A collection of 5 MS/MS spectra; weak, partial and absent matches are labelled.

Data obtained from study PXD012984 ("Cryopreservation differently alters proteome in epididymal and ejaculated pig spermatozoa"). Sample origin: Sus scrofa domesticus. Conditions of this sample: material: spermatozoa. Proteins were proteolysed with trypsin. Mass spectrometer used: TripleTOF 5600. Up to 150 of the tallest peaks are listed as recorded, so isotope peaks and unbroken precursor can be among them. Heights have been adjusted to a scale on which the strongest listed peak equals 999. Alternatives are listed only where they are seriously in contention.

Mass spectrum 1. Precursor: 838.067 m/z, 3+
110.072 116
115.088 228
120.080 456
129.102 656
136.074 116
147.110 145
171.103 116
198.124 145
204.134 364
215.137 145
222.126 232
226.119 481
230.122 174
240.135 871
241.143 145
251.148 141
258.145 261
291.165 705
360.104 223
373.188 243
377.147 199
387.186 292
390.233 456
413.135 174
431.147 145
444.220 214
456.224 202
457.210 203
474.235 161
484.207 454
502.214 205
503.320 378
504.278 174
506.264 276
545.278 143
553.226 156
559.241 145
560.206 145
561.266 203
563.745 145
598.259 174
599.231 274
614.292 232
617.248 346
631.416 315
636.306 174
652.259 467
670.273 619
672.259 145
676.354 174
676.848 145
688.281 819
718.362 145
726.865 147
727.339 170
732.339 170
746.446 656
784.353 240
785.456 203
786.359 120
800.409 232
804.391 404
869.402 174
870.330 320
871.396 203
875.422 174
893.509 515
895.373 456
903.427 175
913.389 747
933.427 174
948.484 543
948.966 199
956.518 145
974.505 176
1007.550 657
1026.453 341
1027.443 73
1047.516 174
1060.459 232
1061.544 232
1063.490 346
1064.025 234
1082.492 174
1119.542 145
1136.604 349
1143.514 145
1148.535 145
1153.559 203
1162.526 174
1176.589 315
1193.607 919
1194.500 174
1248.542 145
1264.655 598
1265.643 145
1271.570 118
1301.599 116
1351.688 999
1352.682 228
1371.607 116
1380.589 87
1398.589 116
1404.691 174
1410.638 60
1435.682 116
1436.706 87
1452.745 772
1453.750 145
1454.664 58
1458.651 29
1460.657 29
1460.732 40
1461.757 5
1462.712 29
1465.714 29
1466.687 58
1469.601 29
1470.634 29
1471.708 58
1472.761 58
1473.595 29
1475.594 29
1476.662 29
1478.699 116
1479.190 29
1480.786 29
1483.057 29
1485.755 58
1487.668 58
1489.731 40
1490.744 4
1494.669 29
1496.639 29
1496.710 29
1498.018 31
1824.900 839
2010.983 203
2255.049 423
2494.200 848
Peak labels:
  1351.688 y13
  1193.607 y11
  240.135 b2-H2O
  1824.900 y17
  688.281 b6
  1452.745 y14
  913.389 b8
  291.165 y3
  1007.550 y9
  129.102 y1-H2O
  746.446 y7
  670.273 b6-H2O
  1264.655 y12
  948.484 y18++
  893.509 y8
  226.119 internal PQ
  120.080 imm(F)
  390.233 y4
  895.373 b8-H2O
  484.207 b4-H2O
  2255.049 y21
  503.320 y5
  204.134 y2
  1136.604 y10
  617.248 b5
  1063.490 y20++
  631.416 y6
  1176.589 y11-NH3
  387.186 b3
  599.231 b5-H2O
  258.145 b2
  373.188 internal PQF
  800.409 y15++
  1060.459 b9
  1352.682 y13 13C
  360.104 internal EDD
  502.214 b4
  561.266 internal PQFTS
  2010.983 y19
  377.147 internal NFD
  504.278 y9++
  676.354 y13++
  474.235 internal PQFT
  726.865 y14++
  718.362 y14-NH3++
  1143.514 b10-H2O
  1248.542 b11
  147.110 y1
  198.124 internal PQ-CO
  1453.750 y14 13C
  1435.682 y14-NH3
Candidates:
1. EKEDDAPQFTSAGENFDKLVSGK (99%)
Molecular formula: C108H166N28O41
Neutral mass: 2511.179 Da

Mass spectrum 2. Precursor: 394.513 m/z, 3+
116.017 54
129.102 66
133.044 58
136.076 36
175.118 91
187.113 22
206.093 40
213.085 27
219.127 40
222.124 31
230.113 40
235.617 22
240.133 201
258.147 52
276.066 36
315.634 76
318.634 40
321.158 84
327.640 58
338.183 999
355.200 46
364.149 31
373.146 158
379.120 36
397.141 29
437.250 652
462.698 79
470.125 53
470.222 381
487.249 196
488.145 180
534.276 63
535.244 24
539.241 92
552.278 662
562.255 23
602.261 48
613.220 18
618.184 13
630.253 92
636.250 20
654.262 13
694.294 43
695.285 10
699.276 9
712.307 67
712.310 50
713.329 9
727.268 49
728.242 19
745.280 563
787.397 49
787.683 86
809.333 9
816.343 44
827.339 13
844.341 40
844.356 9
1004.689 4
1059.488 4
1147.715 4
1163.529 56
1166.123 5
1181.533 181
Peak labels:
  338.183 y2
  552.278 y4
  437.250 y3
  745.280 b6
  470.222 b4
  240.133 b2-H2O
  1181.533 parent
  488.145 internal PDC[Carbamidomethyl]D
  373.146 b6++
  630.253 b5
  175.118 y1
  321.158 y2-NH3
  462.698 y7++
  315.634 b5++
  712.307 y5
  534.276 y4-H2O
  133.044 imm(C(cam))
  258.147 b2
  727.268 b6-H2O
  602.261 a5
  355.200 b3
  694.294 y5-H2O
  844.341 b7
  219.127 y3++
  136.076 imm(Y)
  276.066 internal DC[Carbamidomethyl]
  213.085 internal PD
  535.244 y4-NH3
  235.617 b4++
  728.242 b6-NH3
  613.220 b5-NH3
  827.339 y6
  695.285 y5-NH3
  809.333 y6-H2O
Candidates:
1. KEPDC[Carbamidomethyl]DVYR (99%)
Molecular formula: C49H76N14O18S
Neutral mass: 1180.517 Da

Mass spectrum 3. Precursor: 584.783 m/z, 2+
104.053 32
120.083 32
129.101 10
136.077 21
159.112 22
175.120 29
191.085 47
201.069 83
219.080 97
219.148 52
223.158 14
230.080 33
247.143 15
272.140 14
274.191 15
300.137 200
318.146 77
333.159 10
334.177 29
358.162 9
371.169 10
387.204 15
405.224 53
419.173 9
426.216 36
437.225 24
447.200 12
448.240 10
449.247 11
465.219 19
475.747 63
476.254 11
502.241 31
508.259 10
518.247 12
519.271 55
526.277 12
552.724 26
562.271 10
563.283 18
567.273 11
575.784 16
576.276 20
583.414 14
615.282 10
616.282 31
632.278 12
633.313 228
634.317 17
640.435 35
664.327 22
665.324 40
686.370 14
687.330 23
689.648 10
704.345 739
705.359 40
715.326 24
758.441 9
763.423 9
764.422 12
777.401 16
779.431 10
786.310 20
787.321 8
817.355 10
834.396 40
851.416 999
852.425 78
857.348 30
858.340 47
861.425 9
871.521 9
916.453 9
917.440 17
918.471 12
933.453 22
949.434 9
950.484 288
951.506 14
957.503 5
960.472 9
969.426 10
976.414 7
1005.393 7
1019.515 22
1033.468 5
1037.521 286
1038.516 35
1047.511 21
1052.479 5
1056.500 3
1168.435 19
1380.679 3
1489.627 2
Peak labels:
  851.416 y7
  704.345 y6
  950.484 y8
  1037.521 y9
  633.313 y5
  300.137 b3-H2O
  219.080 b2
  201.069 b2-H2O
  852.425 y7 13C
  318.146 b3
  475.747 y8++
  519.271 y4
  405.224 y3
  219.148 internal VF-CO
  191.085 a2
  834.396 y7-NH3
  426.216 y7++
  1038.516 y9 13C
  120.083 imm(F)
  104.053 imm(M)
  616.282 y5-NH3
  502.241 y4-NH3
  334.177 internal SVF
  175.120 y1
  687.330 y6-NH3
  1019.515 y9-H2O
  933.453 y8-NH3
  576.276 parent-NH3++
  465.219 b4
  634.317 y5 13C
  575.784 parent-H2O++
  274.191 y2
  247.143 internal VF
  447.200 b4-H2O
  518.247 b5-H2O
  632.278 b6-H2O
Candidates:
1. MSVFANNMVR (99%)
Molecular formula: C49H81N15O14S2
Neutral mass: 1167.551 Da

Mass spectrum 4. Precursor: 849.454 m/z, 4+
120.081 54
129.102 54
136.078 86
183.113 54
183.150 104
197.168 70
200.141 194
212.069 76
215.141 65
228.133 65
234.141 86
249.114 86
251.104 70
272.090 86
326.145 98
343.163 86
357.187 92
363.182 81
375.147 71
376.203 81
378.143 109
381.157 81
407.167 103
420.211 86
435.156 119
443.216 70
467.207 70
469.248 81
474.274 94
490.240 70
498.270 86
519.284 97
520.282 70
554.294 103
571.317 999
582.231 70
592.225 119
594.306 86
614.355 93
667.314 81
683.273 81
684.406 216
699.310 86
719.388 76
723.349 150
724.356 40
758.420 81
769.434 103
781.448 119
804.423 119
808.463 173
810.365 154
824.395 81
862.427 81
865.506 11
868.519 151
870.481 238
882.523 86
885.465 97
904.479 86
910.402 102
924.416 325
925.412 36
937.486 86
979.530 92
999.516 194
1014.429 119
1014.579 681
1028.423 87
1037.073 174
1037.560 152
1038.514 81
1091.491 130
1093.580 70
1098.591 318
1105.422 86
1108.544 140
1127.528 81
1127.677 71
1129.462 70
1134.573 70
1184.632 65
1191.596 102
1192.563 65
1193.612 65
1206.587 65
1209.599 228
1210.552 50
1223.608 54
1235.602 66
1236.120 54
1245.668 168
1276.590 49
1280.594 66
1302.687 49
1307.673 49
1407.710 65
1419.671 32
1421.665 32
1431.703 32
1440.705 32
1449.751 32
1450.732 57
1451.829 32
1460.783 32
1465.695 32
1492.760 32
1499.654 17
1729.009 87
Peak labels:
  1014.579 y10
  868.519 b8
  769.434 b7
  234.141 y2
  904.479 b16++
  1127.677 y11
  1134.573 b21++
  120.081 imm(F)
  129.102 y1-H2O
  1460.783 b27++
Candidates:
1. VLKEVEAVIPDHC[Carbamidomethyl]VFASNTSALPISEIAAVSK (60%)
Neutral mass: 3393.787 Da

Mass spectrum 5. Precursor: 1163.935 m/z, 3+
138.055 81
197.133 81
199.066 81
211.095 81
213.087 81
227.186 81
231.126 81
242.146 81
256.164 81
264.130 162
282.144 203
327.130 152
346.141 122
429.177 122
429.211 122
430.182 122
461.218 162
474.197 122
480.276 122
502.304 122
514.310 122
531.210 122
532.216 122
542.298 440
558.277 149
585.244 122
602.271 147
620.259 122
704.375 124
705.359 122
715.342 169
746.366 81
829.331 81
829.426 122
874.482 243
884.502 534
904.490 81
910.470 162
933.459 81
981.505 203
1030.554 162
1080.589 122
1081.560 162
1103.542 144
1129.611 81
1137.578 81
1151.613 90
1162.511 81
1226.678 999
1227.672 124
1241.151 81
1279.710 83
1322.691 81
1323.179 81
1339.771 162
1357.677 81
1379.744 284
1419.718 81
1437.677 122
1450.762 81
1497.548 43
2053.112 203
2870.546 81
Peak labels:
  1226.678 y12
  884.502 y17++
  542.298 internal PPSFL
  874.482 y8
  282.144 internal SPP
  2053.112 y20
  715.342 b7-H2O
  1030.554 y10
  1339.771 y13
  327.130 b3-H2O
  704.375 y6
  1227.672 y12 13C
  474.197 b4-H2O
  429.211 internal PPSF
  480.276 y4
  531.210 b5-H2O
  620.259 b6
  1437.677 b13
  256.164 internal VGV
  1241.151 y24++
  1322.691 y25++
  2870.546 y27
Candidates:
1. ENTFGAILYLGEEPTSPPSFLPVGVVASHYAVK (90%)
Molecular formula: C163H245N37O48
Neutral mass: 3488.783 Da